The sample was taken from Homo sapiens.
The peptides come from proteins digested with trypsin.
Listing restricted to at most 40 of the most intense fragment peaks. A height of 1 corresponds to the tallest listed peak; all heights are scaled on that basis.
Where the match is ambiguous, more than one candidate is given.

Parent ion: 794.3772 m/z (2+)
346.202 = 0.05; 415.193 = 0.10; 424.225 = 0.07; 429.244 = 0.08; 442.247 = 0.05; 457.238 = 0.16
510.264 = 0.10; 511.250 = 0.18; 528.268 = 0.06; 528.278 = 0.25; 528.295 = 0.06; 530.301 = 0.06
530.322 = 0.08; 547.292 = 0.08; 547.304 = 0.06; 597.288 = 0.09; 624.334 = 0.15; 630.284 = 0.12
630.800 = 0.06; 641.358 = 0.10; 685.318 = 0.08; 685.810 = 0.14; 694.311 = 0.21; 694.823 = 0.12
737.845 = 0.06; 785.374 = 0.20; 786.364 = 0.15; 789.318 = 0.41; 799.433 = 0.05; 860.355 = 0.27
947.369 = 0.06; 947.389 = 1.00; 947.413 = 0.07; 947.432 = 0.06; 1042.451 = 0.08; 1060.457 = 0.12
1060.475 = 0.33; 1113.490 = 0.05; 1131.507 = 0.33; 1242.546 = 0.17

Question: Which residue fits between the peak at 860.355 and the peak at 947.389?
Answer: Measured gap 87.034 versus residue mass 87.032: a match to serine (S).

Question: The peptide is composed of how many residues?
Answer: 14 residues in total.

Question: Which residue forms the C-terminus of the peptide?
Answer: Residue: lysine (K).

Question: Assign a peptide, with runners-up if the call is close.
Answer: ISQQALSAY(+79.97)AQAEK
Reliability: 99%

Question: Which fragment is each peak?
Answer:
415.193  SQQA internal
429.244  a4
457.238  b4
510.264  b5-H2O
511.250  b5-NH3
528.278  b5
624.334  b6-NH3
630.284  y11 2+
641.358  b6
685.318  y12-H2O 2+
685.810  y12-NH3 2+
694.311  y12 2+
737.845  y13 2+
785.374  parent-H2O 2+
789.318  y6
799.433  b8
860.355  y7
947.389  y8
1042.451  b9
1060.475  y9
1113.490  b10
1131.507  y10
1242.546  y11-NH3

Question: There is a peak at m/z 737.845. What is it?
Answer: It is y13 2+ at m/z 737.845: the last 13 residues (SQQALSAYAQAEK), charge 2+.